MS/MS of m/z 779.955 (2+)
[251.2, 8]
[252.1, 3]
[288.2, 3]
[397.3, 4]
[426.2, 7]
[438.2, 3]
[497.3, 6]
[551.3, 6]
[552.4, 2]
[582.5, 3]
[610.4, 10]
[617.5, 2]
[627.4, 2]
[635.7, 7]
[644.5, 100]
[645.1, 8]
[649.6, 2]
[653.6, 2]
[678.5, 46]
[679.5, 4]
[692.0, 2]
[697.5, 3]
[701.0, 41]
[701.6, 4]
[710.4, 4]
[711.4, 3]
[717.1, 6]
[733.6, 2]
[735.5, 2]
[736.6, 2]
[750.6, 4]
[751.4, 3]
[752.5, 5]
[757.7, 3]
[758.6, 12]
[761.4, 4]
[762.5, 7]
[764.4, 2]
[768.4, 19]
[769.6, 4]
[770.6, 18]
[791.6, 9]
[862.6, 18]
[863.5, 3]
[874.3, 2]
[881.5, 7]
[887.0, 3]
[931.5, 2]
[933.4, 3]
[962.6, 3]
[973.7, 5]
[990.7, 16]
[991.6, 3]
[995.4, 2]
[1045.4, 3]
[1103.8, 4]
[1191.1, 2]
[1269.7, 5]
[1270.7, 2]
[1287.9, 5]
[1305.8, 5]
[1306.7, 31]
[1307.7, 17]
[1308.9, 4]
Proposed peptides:
- (carb)-DIPSLQAIPAIIHK: fairly high
Calculated mass: 1557.8879 Da
Explained intensity: 55%
Cleavages seen: 8 of 13
From protein: ParB-like N-terminal domain-containing protein (BAE27_02315, A0A1E7YQ82)
Location: 112-125
Order not shown by the fragments: P3-S4, P9-I11, I12-K14
Fragment matches:
* 397.3 = y3
* 678.5 = y6
* 791.6 = y7
* 862.6 = y8
* 990.7 = y9
* 1103.8 = y10
* 1287.9 = y12
* 644.5 = y12^2+
* 701.0 = y13^2+
* 697.5 = b6
* 768.4 = b7
* 881.5 = b8
* 973.7 = y9-NH3
* 438.2 = b4-H2O
* 551.3 = b5-H2O
* 552.4 = b5-H2O M+1
* 769.6 = b7 M+1
* 991.6 = y9 M+1

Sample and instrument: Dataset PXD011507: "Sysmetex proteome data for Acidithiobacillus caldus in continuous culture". The sample derives from Acidithiobacillus caldus. Conditions of this sample: strain: DSM 8584; genome: GCF_000175575.2; setting: axenic continuous culture, 38 °C; medium: Mackintosh basal salt medium with 5 mM potassium tetrathionate, pH 2.0. Enzyme used for proteolysis: trypsin. Setup: LTQ Orbitrap Elite, CID. Fragments were measured at unit resolution, so match them within 0.5 m/z.